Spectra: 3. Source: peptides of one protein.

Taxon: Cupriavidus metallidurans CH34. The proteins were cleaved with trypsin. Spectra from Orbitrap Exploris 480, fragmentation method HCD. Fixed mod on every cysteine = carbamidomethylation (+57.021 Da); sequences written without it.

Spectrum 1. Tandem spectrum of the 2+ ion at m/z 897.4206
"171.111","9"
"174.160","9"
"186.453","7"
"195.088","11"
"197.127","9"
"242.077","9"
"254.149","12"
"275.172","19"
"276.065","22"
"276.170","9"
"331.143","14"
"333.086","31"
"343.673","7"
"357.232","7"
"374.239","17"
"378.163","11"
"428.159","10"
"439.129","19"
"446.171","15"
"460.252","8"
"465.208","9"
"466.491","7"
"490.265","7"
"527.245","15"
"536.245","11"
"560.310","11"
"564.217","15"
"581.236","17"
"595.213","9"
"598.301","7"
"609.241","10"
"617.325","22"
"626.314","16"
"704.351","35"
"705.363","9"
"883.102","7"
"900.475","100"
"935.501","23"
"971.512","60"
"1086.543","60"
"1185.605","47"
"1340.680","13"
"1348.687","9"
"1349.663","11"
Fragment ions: y3 = 275.17, y4 = 374.24, y6 = 560.31, y7 = 617.33, y8 = 704.35, y10 = 900.48, y11 = 971.51, y12 = 1086.54, y13 = 1185.61, y14 = 1348.69, b2 = 171.11, b3 = 331.14, b4 = 446.17, b5 = 609.24, b4-H2O = 428.16, a5 = 581.24, int. PV = 197.13, int. CD = 276.07, int. GCD = 333.09, int. DYV = 378.16, int. CDY = 439.13, int. PVSGGE = 527.25
Matches:
- LGCDYVDAPVSGGEVGAK (confidence 99%)

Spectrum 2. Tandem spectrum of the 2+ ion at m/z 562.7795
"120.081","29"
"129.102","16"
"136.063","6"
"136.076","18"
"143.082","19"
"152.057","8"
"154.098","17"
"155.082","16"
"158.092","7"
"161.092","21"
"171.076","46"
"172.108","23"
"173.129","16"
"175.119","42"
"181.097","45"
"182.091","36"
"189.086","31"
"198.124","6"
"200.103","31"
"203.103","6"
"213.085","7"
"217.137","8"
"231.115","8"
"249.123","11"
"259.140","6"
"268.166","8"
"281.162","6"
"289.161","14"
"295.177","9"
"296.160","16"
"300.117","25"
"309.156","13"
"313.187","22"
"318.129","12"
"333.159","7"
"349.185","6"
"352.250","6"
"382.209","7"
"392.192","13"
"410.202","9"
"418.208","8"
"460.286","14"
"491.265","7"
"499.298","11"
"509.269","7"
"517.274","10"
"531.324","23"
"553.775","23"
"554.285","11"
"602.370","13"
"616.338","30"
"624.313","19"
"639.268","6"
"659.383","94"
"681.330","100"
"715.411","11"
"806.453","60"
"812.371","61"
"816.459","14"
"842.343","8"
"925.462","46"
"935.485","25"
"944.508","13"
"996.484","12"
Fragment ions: y1 = 175.12, y3 = 349.19, y6 = 624.31, y7 = 681.33, y8 = 812.37, y9 = 925.46, y10 = 996.48, b2 = 200.10, b3 = 313.19, y1-NH3 = 158.09, b2-H2O = 182.09, b3-H2O = 295.18, b3-NH3 = 296.16, a2 = 172.11, p-H2O++ = 553.78, F immonium = 120.08
Matches:
- QALMGGFASSR (confidence 99%)

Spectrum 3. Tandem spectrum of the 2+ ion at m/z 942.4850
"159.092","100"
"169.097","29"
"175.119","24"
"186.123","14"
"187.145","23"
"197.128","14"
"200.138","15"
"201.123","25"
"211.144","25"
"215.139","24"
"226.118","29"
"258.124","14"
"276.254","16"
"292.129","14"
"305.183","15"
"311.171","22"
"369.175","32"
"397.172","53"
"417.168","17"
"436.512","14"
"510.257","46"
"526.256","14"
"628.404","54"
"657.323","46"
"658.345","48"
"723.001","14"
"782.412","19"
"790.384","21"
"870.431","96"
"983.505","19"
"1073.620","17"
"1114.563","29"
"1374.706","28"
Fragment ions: y1 = 175.12, y6 = 658.35, y8 = 870.43, y9 = 983.51, y10 = 1114.56, y12 = 1374.71, b4 = 397.17, b5 = 510.26, b6 = 657.32, a4 = 369.18, int. LP = 211.14
Matches:
- [-17.0265]-QADVIFLMLPDTPDVAR (confidence 99%)

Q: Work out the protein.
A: Tartronate semialdehyde reductase (garR, Q1LMW1).

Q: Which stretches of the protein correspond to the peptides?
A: QADVIFLMLPDTPDVAR (56-72), LGCDYVDAPVSGGEVGAK (111-128), QALMGGFASSR (203-213).

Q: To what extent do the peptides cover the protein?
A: 46 of 303 residues (15%).